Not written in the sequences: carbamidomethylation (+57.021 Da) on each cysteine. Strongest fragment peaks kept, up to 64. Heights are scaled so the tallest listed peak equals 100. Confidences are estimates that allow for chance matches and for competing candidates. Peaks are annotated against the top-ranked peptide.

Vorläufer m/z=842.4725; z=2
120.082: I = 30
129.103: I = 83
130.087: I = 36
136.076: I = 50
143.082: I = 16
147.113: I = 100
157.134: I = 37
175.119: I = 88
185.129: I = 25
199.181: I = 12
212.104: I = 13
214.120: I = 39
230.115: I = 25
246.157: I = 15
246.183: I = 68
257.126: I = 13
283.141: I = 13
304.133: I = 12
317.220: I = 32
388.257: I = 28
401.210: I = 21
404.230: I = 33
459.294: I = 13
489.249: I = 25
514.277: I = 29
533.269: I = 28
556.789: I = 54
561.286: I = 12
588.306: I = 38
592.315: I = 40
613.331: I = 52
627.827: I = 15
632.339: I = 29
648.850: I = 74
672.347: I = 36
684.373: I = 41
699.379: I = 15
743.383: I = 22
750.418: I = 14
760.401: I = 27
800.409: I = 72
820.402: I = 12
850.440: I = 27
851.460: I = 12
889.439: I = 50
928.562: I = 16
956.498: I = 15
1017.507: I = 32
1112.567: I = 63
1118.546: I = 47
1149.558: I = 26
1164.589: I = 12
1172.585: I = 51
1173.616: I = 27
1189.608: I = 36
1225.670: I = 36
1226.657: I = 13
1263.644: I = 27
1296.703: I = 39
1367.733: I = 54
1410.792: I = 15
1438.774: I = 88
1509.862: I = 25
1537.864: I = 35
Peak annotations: y1-H2O+ (129.103), y1-NH3+ (130.087), AA internal (143.082), y1+ (147.113), a2+ (157.134), b2+ (185.129), AAS-H2O internal (212.104), AAA internal (214.120), AAS internal (230.115), y2+ (246.183), GGAA internal (257.126), y3+ (317.220), y4+ (388.257), y5+ (459.294), b12++ (556.789), b13++ (613.331), b14++ (648.850), b15++ (684.373), y16++ (750.418), y9+ (928.562), b12+ (1112.567), b13+ (1225.670), b14+ (1296.703), b15+ (1367.733), b16+ (1438.774), b17+ (1537.864)
Possible sequences: {"ALGGAASLDREAIAAAVK": 0.90}
Chemical formula: C72H126N22O24 | Calculated mass: 1682.9315 Da | Mass error: -0.6 ppm | Explained intensity: 50% | Bonds covered: 8 of 17 | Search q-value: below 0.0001 | Species: Frankia alni | Measured neutral mass: 1682.930 Da

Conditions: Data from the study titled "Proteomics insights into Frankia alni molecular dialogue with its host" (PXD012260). This sample is of Frankia alni ACN14a origin. Conditions of this sample: strain: ACN14a. The sample was digested using trypsin. Analysis was carried out on Q Exactive.